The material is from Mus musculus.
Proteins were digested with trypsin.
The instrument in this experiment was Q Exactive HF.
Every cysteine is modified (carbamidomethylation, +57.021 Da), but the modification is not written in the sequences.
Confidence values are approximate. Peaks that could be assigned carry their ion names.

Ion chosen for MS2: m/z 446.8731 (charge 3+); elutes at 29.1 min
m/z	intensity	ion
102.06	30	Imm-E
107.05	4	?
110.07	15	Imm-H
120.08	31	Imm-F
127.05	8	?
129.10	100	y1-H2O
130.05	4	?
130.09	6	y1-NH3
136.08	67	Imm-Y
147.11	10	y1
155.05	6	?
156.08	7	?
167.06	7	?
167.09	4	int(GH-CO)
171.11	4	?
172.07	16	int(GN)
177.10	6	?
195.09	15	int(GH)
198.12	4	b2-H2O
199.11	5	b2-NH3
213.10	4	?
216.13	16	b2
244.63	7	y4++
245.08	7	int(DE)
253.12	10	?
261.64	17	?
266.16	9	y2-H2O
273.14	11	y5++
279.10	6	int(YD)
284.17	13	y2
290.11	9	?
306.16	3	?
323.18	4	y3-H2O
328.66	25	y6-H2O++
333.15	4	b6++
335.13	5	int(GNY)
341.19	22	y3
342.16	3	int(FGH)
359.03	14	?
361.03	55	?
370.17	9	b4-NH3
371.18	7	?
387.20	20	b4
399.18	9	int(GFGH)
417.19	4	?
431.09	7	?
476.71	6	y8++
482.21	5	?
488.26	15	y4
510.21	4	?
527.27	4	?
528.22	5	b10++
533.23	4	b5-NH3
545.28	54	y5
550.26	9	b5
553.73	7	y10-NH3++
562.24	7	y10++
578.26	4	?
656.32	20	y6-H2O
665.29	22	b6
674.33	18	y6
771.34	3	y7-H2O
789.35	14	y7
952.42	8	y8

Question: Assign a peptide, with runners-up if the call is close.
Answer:
1. SKGNYDEGFGHK | near certain